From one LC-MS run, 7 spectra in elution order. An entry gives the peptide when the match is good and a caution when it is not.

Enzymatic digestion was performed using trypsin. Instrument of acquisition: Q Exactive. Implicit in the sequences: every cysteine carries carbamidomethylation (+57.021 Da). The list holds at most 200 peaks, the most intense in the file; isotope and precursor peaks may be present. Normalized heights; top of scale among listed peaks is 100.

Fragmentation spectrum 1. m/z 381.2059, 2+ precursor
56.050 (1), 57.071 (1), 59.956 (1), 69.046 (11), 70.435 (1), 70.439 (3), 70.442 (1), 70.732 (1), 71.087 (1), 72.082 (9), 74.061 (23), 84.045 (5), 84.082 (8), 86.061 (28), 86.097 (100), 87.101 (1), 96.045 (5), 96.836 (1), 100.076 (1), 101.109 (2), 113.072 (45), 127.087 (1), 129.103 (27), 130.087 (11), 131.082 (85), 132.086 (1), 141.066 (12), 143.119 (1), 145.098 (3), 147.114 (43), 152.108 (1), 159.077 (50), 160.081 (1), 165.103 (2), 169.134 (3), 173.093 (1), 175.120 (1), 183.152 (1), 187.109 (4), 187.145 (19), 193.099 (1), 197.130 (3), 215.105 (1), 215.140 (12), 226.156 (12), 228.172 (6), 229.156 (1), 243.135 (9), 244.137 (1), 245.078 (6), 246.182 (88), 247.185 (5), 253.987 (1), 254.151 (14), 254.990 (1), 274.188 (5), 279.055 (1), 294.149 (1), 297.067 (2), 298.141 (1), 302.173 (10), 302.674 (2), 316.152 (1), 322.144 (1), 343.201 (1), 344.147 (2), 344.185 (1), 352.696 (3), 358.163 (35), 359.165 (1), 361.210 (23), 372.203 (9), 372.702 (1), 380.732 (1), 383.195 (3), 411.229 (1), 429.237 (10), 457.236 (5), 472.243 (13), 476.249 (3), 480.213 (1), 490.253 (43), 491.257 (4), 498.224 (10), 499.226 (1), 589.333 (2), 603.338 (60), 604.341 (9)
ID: TGLDEVK
Match probability: 0.35
Close rivals: TGLEDVK, 0.05
The peaks leave doubt about the order of one residue pair.
Ion assignments, assuming the first: y1 (147.114) | y2 (246.182) | y4 (490.253) | y5 (603.338) | y5 2+ (302.173) | b2 (159.077) | y1-H2O (129.103) | y1-NH3 (130.087) | y2-H2O (228.172) | y2-NH3 (229.156) | y4-H2O (472.243) | b2-H2O (141.066) | b3-H2O (254.151) | b5-H2O (498.224) | a1 (74.061) | a2 (131.082) | precursor-H2O 2+ (372.203) | int(DE) (245.078) | int(DEV) (344.147) | int(LDE) (358.163) | V immonium (72.082) | E-H2O immonium (84.045) | K-NH3 immonium (84.082) | L/I immonium (86.097) | K immonium (101.109) | L/I immonium isotope (87.101) | a2 isotope (132.086) | b2 isotope (160.081) | y2 isotope (247.185) | y5 2+ isotope (302.674) | int(LDE) isotope (359.165) | precursor-H2O 2+ isotope (372.702) | y4 isotope (491.257) | b5-H2O isotope (499.226) | y5 isotope (604.341)

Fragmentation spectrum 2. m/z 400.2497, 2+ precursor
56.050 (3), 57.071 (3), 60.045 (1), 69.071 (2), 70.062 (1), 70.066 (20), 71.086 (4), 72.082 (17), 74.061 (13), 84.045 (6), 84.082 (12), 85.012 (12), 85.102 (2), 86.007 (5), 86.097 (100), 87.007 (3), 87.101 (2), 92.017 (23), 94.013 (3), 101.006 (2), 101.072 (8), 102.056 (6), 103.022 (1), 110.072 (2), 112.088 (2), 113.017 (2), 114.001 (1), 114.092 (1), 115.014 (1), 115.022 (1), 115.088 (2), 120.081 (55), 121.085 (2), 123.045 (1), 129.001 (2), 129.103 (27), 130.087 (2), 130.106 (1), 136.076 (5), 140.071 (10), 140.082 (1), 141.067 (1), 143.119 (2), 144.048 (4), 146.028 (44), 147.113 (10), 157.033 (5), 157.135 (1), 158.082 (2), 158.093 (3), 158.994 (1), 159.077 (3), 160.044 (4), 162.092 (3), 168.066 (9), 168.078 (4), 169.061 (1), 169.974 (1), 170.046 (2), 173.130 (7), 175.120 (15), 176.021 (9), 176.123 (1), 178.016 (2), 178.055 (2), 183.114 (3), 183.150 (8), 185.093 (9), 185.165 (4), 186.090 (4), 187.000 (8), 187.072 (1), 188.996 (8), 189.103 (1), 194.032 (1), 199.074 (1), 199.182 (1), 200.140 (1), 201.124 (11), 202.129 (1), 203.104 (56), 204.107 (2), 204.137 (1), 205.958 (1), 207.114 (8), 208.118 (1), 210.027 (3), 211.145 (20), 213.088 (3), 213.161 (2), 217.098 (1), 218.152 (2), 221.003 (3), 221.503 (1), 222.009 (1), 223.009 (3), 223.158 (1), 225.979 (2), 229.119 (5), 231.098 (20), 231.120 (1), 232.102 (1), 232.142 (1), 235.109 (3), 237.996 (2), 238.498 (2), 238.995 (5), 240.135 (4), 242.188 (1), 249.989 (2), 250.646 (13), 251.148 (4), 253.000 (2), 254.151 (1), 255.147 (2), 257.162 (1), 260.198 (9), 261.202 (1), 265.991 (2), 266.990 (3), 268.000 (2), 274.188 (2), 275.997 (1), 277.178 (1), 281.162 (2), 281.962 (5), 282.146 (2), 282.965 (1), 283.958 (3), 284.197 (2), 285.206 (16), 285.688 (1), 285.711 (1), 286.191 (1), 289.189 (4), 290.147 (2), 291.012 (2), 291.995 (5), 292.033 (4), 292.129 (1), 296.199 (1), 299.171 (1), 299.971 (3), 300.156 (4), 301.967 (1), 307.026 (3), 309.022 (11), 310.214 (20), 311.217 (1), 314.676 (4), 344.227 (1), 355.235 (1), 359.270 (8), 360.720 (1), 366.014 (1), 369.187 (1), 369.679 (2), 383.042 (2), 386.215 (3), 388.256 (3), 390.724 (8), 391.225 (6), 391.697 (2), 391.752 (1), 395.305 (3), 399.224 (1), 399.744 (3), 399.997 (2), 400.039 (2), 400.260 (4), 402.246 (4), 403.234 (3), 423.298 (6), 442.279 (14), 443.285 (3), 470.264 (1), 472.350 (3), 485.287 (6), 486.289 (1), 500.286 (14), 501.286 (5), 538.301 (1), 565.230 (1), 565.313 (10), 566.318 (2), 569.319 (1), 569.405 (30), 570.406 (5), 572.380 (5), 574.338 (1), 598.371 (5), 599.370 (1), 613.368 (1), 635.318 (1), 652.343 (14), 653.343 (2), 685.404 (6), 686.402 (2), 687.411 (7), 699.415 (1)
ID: TEPLVLK
Match probability: 0.75
Ion assignments: y1 (147.113) | y2 (260.198) | y3 (359.270) | y4 (472.350) | y5 (569.405) | y5 2+ (285.206) | b2 (231.098) | y1-H2O (129.103) | y1-NH3 (130.087) | y2-H2O (242.188) | b2-H2O (213.088) | a1 (74.061) | a2 (203.104) | a3 (300.156) | int(PLV) (310.214) | int(PLVL) (423.298) | P immonium (70.066) | V immonium (72.082) | E-H2O immonium (84.045) | K-NH3 immonium (84.082) | L/I immonium (86.097) | E immonium (102.056) | L/I immonium isotope (87.101) | y1-H2O isotope (130.106) | a2 isotope (204.107) | b2 isotope (232.102) | y2 isotope (261.202) | y5 2+ isotope (285.711) | int(PLV) isotope (311.217) | y5 isotope (570.406)

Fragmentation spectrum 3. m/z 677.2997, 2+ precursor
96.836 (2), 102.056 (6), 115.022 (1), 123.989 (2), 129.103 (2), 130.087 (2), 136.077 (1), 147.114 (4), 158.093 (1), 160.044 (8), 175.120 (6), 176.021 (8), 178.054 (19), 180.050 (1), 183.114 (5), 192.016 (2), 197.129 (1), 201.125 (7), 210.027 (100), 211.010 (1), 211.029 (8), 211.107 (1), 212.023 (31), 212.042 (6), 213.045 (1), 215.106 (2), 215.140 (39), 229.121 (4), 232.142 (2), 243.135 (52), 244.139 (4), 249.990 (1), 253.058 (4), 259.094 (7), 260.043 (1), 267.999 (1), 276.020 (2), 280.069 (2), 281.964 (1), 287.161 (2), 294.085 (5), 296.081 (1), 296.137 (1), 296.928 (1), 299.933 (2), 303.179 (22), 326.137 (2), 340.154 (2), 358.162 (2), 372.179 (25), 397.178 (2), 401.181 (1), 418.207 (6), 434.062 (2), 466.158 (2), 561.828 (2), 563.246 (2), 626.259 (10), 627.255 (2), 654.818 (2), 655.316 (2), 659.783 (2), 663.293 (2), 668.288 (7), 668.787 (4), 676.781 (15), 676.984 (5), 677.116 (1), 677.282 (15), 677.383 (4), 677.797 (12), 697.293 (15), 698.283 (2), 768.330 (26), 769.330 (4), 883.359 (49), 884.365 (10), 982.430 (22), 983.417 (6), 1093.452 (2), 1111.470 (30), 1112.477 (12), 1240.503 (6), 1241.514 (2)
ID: not identified

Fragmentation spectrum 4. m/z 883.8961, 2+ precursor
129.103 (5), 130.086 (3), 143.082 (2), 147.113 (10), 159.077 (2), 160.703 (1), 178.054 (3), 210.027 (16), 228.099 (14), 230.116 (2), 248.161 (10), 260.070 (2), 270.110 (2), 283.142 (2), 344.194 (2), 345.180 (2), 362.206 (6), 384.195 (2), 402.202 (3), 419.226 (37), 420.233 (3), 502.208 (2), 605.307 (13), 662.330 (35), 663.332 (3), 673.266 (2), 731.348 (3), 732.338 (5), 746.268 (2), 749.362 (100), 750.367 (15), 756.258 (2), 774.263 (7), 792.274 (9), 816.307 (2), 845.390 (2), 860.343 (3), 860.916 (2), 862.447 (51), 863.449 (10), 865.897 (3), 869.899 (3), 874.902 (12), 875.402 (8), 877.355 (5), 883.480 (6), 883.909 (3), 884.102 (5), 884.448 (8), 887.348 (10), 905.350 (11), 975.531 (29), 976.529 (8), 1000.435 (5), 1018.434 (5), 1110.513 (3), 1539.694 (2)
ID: none found

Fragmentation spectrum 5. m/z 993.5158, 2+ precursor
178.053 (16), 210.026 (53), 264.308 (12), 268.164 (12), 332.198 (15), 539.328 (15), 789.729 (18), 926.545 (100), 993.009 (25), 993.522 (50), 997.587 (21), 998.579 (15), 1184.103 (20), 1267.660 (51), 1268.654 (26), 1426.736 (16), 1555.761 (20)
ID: IFAVEDENAAPVTAALAAGR
Match probability: 0.90
Bonds covered: 5 of 19
Order taken from the database: I1-A3, D6-A9, P11-R20
Ion assignments: y10 (926.545) | y11 (997.587) | y15 (1426.736) | y16 (1555.761) | b3 (332.198) | precursor 2+ (993.522) | int(APV) (268.164)

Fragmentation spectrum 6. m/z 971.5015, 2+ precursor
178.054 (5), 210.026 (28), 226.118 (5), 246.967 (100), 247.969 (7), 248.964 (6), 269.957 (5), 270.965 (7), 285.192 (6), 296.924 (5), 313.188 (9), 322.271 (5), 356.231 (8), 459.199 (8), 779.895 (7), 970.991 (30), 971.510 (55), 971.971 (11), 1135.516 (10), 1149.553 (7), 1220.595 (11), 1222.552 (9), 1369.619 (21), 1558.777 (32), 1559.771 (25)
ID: AAGLAPQLAWAADSTLEEK
Match probability: 0.60
Ion assignments: y10 (1149.553) | y11 (1220.595) | y14 (1558.777) | y14 2+ (779.895) | b4 (313.188) | a4 (285.192) | precursor 2+ (971.510) | y14 isotope (1559.771)

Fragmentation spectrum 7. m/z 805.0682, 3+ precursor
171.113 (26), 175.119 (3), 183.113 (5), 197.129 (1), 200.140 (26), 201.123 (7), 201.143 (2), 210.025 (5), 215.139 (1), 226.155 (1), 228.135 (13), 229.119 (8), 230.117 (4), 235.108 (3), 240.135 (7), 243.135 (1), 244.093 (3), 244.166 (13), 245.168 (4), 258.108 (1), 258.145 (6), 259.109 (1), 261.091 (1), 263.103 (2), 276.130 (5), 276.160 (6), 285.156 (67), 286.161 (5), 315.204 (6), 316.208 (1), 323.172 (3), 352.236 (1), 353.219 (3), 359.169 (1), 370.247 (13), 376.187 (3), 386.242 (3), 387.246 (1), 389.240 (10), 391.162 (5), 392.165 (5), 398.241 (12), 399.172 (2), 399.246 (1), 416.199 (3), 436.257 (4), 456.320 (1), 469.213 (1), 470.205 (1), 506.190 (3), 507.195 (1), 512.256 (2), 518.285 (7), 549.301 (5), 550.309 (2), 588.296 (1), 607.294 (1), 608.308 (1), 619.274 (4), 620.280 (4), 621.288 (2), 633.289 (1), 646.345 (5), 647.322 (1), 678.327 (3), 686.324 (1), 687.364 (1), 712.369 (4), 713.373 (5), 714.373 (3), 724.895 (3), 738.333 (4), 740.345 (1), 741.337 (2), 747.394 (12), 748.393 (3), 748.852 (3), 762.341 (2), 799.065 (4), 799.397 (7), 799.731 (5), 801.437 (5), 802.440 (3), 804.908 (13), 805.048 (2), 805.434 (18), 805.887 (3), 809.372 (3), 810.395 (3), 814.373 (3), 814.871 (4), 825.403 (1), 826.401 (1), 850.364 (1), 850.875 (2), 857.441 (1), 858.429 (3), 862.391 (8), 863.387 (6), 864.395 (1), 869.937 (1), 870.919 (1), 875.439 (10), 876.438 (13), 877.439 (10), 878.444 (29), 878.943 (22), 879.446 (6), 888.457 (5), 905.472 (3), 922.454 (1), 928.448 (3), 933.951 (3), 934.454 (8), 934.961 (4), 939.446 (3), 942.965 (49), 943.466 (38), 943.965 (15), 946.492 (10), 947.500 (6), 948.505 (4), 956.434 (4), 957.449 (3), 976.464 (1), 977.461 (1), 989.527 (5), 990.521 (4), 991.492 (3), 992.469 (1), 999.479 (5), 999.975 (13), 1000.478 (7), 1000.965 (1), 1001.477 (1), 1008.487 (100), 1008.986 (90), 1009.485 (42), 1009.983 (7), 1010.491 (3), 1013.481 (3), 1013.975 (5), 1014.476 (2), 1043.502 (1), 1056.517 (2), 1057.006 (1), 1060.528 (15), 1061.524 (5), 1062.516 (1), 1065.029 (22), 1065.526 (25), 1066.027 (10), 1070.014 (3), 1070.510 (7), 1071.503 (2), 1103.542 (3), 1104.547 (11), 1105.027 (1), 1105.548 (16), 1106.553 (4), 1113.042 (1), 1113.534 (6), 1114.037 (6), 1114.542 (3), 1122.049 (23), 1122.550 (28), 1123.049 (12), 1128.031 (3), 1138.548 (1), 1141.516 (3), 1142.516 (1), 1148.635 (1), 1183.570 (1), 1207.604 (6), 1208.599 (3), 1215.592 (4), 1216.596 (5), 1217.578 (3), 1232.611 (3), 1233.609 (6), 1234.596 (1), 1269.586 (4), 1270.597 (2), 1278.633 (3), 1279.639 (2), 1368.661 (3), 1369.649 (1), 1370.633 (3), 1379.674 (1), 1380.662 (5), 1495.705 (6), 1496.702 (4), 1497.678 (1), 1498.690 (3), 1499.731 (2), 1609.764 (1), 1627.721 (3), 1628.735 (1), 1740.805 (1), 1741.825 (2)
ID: unassigned